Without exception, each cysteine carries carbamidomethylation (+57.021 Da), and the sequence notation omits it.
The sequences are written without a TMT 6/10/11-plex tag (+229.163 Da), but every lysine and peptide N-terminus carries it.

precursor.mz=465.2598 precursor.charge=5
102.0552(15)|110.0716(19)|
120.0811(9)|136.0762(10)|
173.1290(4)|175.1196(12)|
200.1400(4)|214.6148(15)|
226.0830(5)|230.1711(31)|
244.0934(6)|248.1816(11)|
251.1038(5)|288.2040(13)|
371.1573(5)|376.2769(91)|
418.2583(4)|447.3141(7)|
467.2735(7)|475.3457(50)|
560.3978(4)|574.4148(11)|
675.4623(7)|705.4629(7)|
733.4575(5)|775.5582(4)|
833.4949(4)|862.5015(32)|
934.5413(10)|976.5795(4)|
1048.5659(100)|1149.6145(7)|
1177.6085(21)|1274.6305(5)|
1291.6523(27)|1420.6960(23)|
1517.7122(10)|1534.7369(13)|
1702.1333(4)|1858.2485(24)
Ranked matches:
  RVTFEADENENITVVK (0.99)
Mods: only the fixed ones | Calculated monoisotopic mass: 2321.2633 Da | Precursor error: -0.3 ppm | Intensity explained: 74% | Backbone bonds with an ion: 12 of 15 | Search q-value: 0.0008 | Protein match: MICOS complex subunit MIC19 (CHCHD3, Q9NX63) | Species: Homo sapiens | Neutral mass: 2321.263 Da | Order not fixed by the main ion series: R1-F4
Identified fragments:
102.0552(15) (immonium E)|110.0716(19) (none)|
120.0811(9) (immonium F)|136.0762(10) (none)|
173.1290(4) (none)|175.1196(12) (none)|
200.1400(4) (none)|214.6148(15) (none)|
226.0830(5) (internal EN-H2O)|230.1711(31) (tag ion)|
244.0934(6) (internal EN)|248.1816(11) (none)|
251.1038(5) (none)|288.2040(13) (none)|
371.1573(5) (none)|376.2769(91) (y1)|
418.2583(4) (none)|447.3141(7) (none)|
467.2735(7) (b6++)|475.3457(50) (y2)|
560.3978(4) (none)|574.4148(11) (y3)|
675.4623(7) (y4)|705.4629(7) (a4)|
733.4575(5) (b4)|775.5582(4) (none)|
833.4949(4) (none)|862.5015(32) (b5)|
934.5413(10) (none)|976.5795(4) (none)|
1048.5659(100) (b7)|1149.6145(7) (a8)|
1177.6085(21) (b8)|1274.6305(5) (b9-NH3)|
1291.6523(27) (b9)|1420.6960(23) (b10)|
1517.7122(10) (b11-NH3)|1534.7369(13) (b11)|
1702.1333(4) (none)|1858.2485(24) (none)

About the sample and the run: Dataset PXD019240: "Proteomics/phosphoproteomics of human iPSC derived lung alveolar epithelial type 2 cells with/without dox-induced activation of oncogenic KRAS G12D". Sample species: Homo sapiens. Sample conditions: strain: iPSC line with NKX2-1 GFP and SFTPC tdTomato reporters; material: iPSC-derived alveolar epithelial type 2 cells; genotype: doxycycline-inducible KRAS G12D in AAVS1; extract: whole proteome; tmt mix: doxycycline vs vehicle. Enzyme: trypsin. The mass spectrometer used for acquisition was Q Exactive HF-X. Charge deconvolution was applied to those fragments whose charge was readable.